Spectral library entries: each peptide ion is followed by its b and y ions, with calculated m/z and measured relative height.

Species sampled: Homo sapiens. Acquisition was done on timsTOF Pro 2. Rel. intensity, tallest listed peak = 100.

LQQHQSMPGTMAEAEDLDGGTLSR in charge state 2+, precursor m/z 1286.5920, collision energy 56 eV
242.150 85 b2
476.283 12 y4
507.267 70 b4
635.326 100 b5
705.353 61 y7
818.437 46 y8
853.398 59 b7
933.464 23 y9
1133.543 10 y11
1464.663 12 y14
1565.711 34 y15

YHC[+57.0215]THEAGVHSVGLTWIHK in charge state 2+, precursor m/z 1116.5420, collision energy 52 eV
461.160 100 b3
684.383 85 y5
797.467 64 y6
828.309 89 b6
854.488 83 y7
899.346 72 b7
1055.436 93 b9
1177.648 50 y10
1333.738 93 y12

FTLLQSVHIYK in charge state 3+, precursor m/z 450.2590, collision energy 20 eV
310.176 22 y2
362.207 26 b3
437.743 34 y7^2
475.292 19 b4
494.285 36 y8^2
550.827 93 y9^2
560.319 15 y4
601.351 100 y10^2
601.832 23 b10^2
659.388 14 y5
746.420 29 y6
874.478 56 y7
987.562 5 y8